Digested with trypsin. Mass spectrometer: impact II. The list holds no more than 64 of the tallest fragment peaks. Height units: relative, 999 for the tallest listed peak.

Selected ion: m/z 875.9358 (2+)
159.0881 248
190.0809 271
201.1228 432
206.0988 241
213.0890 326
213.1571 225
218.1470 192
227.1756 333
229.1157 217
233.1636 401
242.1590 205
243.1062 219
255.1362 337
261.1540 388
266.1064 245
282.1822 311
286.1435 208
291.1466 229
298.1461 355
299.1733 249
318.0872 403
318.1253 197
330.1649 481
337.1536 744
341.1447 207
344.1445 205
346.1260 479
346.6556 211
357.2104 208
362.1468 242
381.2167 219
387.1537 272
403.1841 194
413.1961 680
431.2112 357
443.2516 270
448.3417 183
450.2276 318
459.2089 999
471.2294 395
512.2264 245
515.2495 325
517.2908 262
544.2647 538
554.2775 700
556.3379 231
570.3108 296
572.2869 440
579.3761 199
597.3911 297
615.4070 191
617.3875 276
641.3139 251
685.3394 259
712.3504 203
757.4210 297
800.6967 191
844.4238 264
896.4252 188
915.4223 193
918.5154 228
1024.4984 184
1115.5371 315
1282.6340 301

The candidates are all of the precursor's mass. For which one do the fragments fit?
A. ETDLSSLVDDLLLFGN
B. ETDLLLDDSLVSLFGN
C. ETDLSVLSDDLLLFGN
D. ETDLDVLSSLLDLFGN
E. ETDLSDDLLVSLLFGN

Answer: B
b and y ions matched: 5 for A, 8 for B, 5 for C, 5 for D and 5 for E.

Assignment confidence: confident
Assignments: 190.08 -> y(2), 213.09 -> b(2)-H2O, 318.13 -> a(3), 330.16 -> int TDL, 337.15 -> y(3), 344.14 -> int LDD, 346.13 -> b(3), 431.21 -> a(4), 450.23 -> y(4), 459.21 -> b(4), 554.28 -> b(5)-H2O, 572.29 -> b(5), 915.42 -> b(8), 1115.54 -> b(10)